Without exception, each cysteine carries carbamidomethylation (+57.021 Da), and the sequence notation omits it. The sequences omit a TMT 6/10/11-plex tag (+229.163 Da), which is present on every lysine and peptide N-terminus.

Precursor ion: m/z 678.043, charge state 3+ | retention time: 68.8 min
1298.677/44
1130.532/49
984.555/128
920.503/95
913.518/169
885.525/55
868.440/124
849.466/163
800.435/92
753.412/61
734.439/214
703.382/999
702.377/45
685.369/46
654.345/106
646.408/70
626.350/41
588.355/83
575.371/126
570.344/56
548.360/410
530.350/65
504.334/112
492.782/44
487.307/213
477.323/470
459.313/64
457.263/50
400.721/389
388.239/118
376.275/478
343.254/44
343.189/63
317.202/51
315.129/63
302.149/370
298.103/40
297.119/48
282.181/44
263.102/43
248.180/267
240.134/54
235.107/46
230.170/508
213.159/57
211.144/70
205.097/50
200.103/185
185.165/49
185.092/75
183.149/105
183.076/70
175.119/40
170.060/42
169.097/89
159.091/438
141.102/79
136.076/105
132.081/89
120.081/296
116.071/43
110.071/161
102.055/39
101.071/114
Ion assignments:
mz,ion
101.071,Imm-Q
159.091,Imm-W
183.149,internal-PL-CO
200.103,internal-AQ
211.144,internal-PL
230.170,tag ion
282.181,internal-PLA
315.129,internal-QAD
317.202,b1
376.275,y1
388.239,b2
459.313,a3
477.323,y2
487.307,b3
530.350,y3-H2O
548.360,y3
570.344,b4-H2O
588.355,b4
685.369,b5-H2O
703.382,b5
734.439,y4
800.435,b6
849.466,y5
885.525,a7
913.518,b7
920.503,y6
984.555,b8
1298.677,b11
Best hit: SAVTDPLAQADWATK
Estimated confidence: secure, 99%
Elemental formula: C85[13C]8H148N20[15N]2O28
Theoretical neutral mass: 2031.1043 Da
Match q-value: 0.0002
From protein: Myosin-9 (MYH9, A0A669EV78)
Protein's organism: Oreochromis niloticus
Order not fixed by the main ion series: none

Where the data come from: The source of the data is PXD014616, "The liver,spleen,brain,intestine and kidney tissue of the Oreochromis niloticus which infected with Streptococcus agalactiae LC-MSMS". The sample was sourced from Oreochromis niloticus niloticus. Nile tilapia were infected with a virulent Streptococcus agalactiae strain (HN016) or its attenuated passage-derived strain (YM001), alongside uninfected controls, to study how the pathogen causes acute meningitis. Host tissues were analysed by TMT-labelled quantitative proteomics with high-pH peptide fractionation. Conditions of this sample: fraction: 10. Protease used: trypsin. Spectra were recorded on Q Exactive using HCD fragmentation.